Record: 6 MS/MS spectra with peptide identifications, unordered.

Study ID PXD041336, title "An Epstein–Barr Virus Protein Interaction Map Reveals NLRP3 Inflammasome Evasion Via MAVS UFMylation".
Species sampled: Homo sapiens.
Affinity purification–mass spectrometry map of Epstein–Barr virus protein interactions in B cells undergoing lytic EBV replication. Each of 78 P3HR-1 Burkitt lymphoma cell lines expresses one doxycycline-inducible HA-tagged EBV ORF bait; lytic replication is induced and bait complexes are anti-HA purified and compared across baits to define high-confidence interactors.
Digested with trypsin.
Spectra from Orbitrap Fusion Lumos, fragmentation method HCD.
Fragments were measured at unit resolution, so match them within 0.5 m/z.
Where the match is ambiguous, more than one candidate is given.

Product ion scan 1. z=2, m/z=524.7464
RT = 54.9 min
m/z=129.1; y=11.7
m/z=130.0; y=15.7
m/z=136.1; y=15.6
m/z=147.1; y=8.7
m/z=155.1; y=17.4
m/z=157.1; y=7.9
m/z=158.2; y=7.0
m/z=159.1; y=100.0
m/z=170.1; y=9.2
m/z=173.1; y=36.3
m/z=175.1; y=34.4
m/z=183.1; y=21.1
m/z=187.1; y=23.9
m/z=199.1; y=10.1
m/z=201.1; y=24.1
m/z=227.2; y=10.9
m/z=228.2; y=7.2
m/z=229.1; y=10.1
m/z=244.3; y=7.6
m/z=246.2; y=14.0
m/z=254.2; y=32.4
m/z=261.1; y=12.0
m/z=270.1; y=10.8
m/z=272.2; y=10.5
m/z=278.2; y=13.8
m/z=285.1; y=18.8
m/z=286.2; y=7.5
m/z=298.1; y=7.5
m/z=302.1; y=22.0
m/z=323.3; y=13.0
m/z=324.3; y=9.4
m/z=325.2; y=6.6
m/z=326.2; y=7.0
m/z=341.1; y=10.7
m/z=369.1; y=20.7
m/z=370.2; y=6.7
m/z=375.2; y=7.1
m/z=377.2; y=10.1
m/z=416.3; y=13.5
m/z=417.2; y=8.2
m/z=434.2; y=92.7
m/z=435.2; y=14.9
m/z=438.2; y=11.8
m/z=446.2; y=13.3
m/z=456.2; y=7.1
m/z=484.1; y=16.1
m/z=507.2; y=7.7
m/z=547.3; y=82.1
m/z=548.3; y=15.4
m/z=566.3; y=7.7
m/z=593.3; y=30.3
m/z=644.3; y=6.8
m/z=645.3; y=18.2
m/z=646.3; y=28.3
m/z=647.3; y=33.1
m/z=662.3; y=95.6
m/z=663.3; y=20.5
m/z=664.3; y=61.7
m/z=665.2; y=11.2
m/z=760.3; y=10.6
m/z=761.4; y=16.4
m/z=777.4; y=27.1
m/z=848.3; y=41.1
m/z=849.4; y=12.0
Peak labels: y1 +R 175.1, y2 +C 278.2, y3 +V 377.2, y4 +G 434.2, y5 +L 547.3, y6 +D 662.3, y7 +W 848.3, b2 +EA 201.1, y1-18 157.1, y2-17 261.1, b2-18 183.1, b3-18 369.1, b4-18 484.1, a2 173.1, W immonium 159.1, b3-18 13C 370.2, y4 13C 435.2, y5 13C 548.3, y6 13C 663.3, y7 13C 849.4
Proposed peptide: EAWDLGVCR
Conf.: highly likely, 90%
Next best: -
Taxon: Homo sapiens | Observed mass: 1047.478 Da

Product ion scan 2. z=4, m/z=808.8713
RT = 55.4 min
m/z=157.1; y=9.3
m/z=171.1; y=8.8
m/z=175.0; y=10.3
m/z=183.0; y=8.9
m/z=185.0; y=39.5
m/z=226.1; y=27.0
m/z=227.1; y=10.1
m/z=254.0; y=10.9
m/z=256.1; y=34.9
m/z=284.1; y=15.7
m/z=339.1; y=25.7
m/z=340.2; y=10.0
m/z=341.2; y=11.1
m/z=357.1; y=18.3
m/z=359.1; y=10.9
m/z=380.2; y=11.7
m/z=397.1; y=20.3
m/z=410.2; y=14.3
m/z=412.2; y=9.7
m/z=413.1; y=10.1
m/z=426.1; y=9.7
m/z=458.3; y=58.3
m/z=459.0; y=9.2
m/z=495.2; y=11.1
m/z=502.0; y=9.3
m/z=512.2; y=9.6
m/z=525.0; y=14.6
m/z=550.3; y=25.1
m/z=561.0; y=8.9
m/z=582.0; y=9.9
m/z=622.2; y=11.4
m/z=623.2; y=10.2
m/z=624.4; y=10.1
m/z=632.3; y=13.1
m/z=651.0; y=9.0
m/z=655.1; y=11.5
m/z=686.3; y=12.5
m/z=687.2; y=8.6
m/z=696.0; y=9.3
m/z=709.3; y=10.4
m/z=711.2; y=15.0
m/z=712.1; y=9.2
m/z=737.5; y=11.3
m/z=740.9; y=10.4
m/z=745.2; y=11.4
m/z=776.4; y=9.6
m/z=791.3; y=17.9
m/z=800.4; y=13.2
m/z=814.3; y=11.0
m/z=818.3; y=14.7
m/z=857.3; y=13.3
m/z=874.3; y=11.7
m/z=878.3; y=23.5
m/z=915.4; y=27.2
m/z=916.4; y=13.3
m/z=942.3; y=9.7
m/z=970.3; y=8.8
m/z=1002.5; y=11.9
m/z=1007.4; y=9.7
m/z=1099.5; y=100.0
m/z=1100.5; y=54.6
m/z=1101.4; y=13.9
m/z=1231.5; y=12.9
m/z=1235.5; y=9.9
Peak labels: y1 +R 175.0, y5 632.3, y7 +GE 818.3, y8 +P 915.4, y8(2+) 458.3, y9 +S 1002.5, y10 +P 1099.5, y10(2+) 550.3, y19(2+) 857.3, b2 +[+42.0106]-AA 185.0, b3 +A 256.1, b4 +T 357.1, y7-18 800.4, b4-18 339.1, b7-18 622.2, a2 or y1-18 157.1, y8 13C 916.4, y10 13C 1100.5
Proposed peptide: [+42.0106]-AAATADPGAGNPQPGDSSGGGAGGGLPSPGEQELSR
Conf.: highly likely, 90%
Next best: -
Molecular formula: C131H206N42O54 | Bonds covered: 10 of 35 | Taxon: Homo sapiens | Observed mass: 3231.456 Da

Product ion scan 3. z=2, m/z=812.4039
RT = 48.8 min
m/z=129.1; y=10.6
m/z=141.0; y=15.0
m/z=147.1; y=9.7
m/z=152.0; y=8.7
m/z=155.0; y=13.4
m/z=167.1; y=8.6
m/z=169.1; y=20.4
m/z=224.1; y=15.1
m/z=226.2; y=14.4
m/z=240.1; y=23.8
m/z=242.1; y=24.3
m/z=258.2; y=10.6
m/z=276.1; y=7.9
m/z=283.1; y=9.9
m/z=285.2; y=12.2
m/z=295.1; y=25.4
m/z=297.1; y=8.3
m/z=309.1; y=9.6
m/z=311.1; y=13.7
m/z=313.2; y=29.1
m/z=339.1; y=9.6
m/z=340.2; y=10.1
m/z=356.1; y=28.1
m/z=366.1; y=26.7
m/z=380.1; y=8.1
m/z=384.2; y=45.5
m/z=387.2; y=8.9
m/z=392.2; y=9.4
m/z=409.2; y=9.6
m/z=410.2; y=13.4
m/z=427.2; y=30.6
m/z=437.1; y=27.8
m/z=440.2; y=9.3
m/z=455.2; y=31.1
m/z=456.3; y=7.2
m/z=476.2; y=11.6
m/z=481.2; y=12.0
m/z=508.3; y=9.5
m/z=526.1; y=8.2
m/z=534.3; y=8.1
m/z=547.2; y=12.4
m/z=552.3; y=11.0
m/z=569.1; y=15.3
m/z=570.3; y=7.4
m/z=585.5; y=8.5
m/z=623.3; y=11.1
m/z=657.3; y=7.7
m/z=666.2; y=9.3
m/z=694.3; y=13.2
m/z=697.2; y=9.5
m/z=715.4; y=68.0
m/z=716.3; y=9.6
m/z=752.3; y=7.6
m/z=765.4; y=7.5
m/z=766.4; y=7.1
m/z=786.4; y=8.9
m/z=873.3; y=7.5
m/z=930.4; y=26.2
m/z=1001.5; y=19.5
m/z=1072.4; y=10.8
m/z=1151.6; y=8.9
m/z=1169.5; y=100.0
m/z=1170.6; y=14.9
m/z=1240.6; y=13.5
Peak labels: y3 +LVR 387.2, y10 1240.6, b2 +[-17.0265]-QN 226.2, b3 +S 313.2, b4 +A 384.2, b6 +FY 694.3, b3-18 295.1, b4-18 366.1, a3 285.2, a4 356.1, a6 666.2, a7 765.4
Proposed peptide: [-17.0265]-QNSAFYVDSELLVR
Conf.: almost certain, 99%
Next best: -
Molecular formula: C73H110N18O24 | Bonds covered: 5 of 13 | Taxon: Homo sapiens | Observed mass: 1622.793 Da

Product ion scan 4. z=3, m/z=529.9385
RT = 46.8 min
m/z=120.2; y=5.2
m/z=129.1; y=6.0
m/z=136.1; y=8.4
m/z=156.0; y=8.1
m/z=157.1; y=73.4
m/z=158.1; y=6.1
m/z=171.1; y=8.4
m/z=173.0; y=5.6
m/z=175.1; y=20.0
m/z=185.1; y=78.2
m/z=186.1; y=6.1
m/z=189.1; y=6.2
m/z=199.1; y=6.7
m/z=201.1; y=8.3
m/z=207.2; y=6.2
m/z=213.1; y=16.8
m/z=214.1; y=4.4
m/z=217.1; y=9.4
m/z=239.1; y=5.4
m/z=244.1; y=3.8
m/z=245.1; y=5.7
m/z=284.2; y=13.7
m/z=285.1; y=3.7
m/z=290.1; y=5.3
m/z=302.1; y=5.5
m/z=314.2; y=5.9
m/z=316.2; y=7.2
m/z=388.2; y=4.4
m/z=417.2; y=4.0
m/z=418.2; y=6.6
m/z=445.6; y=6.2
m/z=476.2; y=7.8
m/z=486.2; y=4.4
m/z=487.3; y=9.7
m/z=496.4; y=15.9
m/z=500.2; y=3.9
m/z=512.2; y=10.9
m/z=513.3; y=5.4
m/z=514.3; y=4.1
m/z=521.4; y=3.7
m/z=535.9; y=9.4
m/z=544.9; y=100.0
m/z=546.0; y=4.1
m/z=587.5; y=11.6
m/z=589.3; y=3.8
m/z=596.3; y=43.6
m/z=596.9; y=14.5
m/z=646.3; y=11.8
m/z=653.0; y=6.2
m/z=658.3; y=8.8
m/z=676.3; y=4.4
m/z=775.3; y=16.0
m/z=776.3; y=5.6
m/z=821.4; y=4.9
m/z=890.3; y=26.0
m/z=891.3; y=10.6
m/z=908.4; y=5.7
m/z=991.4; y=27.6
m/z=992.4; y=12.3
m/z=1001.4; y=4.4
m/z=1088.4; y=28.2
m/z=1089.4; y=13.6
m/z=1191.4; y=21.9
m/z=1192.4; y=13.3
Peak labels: y1 +R 175.1, y2 +D 290.1, y3 +K 418.2, y5 +DL 646.3, y6 +E 775.3, y6(2+) 388.2, y7 +D 890.3, y7(2+) 445.6, y8 +T 991.4, y8(2+) 496.4, y9 +P 1088.4, y9(2+) 544.9, y10 +C 1191.4, y10(2+) 596.3, y11(2+) +I 653.0, b2 +AI 185.1, b3 +V 284.2, b5 +IC 500.2, y8-18(2+) 487.3, y9-18(2+) 535.9, a2 157.1, y6 13C 776.3, y7 13C 891.3, y8 13C 992.4, y9 13C 1089.4, y10 13C 1192.4
Proposed peptide: AIVICPTDEDLKDR
Conf.: highly likely, 90%
Next best: -
Taxon: Homo sapiens | Observed mass: 1586.794 Da

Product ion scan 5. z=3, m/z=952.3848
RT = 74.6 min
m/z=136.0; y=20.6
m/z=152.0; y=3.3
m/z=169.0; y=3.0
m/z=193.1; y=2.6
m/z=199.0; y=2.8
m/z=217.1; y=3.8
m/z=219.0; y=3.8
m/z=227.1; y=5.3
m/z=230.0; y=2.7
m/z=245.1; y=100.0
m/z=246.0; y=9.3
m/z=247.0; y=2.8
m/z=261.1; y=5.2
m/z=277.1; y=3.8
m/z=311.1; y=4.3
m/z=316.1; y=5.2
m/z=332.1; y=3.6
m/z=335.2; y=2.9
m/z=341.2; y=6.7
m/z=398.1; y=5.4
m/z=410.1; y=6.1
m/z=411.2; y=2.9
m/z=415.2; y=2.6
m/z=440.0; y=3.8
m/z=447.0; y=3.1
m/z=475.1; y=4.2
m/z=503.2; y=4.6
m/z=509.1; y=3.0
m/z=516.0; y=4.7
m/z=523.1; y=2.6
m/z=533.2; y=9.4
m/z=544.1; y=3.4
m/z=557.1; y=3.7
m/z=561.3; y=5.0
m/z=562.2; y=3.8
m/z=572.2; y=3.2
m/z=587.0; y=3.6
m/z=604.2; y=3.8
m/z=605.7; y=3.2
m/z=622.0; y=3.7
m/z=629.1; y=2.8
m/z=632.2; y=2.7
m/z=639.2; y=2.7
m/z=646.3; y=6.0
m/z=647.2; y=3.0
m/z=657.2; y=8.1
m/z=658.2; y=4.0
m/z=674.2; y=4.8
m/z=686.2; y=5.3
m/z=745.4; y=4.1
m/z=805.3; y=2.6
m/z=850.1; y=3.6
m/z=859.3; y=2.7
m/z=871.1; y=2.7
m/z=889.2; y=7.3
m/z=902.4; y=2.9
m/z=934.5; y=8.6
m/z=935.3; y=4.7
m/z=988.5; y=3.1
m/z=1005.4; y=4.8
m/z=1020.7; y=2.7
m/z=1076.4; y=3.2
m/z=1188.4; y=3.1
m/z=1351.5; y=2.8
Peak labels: y2 +PE 245.1, y3 +A 316.1, b3 +DMY 410.1, b4 +M[+15.9949] 557.1, b5 +E 686.2, b7 +SE 902.4, b11 1188.4, b12 +Y 1351.5, y2-18 227.1, a2 219.0, Y immonium 136.0
Proposed peptide: DMYM[+15.9949]ESEGGDGYLAPENGYLMEAAPE
Conf.: highly likely, 85%
Next best: DM[+15.9949]YMESEGGDGYLAPENGYLMEAAPE (less likely, 5%)
Molecular formula: C121H175N27O47S3 | Bonds covered: 8 of 25 | Taxon: Homo sapiens | Observed mass: 2854.133 Da

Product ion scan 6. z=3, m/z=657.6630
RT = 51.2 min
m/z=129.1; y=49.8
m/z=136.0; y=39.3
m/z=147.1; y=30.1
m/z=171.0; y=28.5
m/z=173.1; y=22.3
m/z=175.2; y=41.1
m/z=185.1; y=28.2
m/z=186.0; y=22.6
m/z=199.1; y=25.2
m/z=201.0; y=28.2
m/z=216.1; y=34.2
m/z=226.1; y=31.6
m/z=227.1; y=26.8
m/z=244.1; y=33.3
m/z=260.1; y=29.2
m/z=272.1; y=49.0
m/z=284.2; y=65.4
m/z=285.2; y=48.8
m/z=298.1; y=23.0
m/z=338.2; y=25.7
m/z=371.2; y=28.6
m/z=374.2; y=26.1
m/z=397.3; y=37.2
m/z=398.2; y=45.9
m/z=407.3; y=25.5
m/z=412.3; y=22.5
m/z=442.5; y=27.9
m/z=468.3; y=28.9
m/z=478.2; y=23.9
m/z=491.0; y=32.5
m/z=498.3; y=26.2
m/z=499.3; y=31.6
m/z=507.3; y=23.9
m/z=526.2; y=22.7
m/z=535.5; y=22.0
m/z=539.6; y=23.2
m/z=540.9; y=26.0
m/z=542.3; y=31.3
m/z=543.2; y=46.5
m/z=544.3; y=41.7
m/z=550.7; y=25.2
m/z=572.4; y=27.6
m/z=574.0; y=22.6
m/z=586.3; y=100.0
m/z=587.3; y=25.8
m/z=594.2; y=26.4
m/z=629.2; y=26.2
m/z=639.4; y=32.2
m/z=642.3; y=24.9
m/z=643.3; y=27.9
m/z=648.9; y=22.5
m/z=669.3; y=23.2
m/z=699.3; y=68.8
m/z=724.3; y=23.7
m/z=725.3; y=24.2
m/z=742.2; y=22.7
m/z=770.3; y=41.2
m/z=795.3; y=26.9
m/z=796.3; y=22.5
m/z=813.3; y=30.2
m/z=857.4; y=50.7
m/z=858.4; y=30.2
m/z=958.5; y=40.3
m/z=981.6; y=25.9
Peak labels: y1 +R 175.2, y2 +P 272.1, y3 +V 371.2, y4 +Q 499.3, y5 +S 586.3, y6 +I 699.3, y7 +A 770.3, y8 +S 857.4, y9 +T 958.5, b2 +QP 226.1, b7 629.2, b8 +L 742.2, b9 +A 813.3, b11(2+) +AE 507.3, b8-18 724.3, b8-17 725.3, b9-18 795.3, b11-18(2+) 498.3, y5 13C 587.3, y8 13C 858.4
Proposed peptide: QPSGDSGLAAETSAISQVPR
Conf.: almost certain, 99%
Next best: -
Molecular formula: C81H135N25O32 | Bonds covered: 13 of 19 | Taxon: Homo sapiens | Observed mass: 1969.967 Da